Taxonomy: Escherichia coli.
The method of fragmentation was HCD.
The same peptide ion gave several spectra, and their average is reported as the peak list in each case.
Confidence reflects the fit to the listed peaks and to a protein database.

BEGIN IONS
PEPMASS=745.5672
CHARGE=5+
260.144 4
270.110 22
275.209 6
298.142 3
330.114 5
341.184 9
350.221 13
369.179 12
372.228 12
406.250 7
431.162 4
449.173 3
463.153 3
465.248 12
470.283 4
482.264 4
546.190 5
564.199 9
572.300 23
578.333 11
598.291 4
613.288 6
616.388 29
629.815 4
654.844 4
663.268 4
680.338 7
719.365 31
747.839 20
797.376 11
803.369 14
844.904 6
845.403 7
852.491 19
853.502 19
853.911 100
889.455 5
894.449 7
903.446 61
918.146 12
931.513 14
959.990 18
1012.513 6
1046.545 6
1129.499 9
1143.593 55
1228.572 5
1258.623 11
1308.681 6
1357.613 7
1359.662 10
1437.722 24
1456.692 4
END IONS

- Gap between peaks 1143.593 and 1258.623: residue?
  Difference 115.030, in line with aspartate (D) (residue mass 115.027).

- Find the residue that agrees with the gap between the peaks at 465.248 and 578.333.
  Observed difference: 113.085. Matching residue: leucine or isoleucine (L/I). Residue mass: 113.084.

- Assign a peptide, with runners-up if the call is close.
  VIHDISEMNRIEPGDVLVTDMTDPDWEPIMKK (99%)

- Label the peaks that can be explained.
  275.209: y2+ | 406.250: y3+ | 616.388: y5+ | 931.513: y7+ | 1046.545: y8+ | 1143.593: y9+ | 572.300: y9++ | 1258.623: y10+ | 629.815: y10++ | 1359.662: y11+ | 680.338: y11++ | 803.369: y13++ | 350.221: b3+ | 465.248: b4+ | 578.333: b5+ | 1308.681: b11+ | 654.844: b11++ | 1437.722: b12+ | 719.365: b12++ | 853.911: b15++ | 903.446: b16++ | 959.990: b17++ | 844.904: b15-H2O++ | 845.403: b15-NH3++ | 894.449: b16-H2O++ | 260.144: internal MK | 270.110: internal PGD | 369.179: internal PGDV | 431.162: internal DWE | 449.173: internal TDMT | 463.153: internal DMTD | 470.283: internal PIMK | 482.264: internal PGDVL

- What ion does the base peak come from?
  The peak at m/z 853.911 is b15++: the first 15 residues (VIHDISEMNRIEPGD), charge 2+.

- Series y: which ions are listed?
  y2, y3, y5, y7, y8, y9, y10, y11 and y13.